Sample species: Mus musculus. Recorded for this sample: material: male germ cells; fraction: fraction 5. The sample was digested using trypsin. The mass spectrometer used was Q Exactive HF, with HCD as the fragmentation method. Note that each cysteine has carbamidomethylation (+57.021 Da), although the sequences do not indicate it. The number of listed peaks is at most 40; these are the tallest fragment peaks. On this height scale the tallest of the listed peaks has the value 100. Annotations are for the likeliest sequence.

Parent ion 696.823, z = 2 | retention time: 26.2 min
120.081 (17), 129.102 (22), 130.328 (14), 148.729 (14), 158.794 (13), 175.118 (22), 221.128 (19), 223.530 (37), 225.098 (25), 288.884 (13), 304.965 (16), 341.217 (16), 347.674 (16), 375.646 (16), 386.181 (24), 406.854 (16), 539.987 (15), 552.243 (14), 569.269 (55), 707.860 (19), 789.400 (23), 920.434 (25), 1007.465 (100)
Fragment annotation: 175.118 -> y1+ +R, 789.400 -> y7+, 920.434 -> y8+ +M, 1007.465 -> y9+ +S, 386.181 -> b3+ +TFH, 221.128 -> a2+, 225.098 -> HS internal, 120.081 -> immonium F
Best candidate: TFHSMAYSHVGR
Assignment confidence: 0.90
Mods: none
Molecular formula: C61H89N19O17S
Share of listed intensity explained: 46%
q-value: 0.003
Protein: F-box DNA helicase 1 (Fbh1, Q8K2I9)
Location: 509-520
Residues the ladder does not order: T1-H3, A6-G11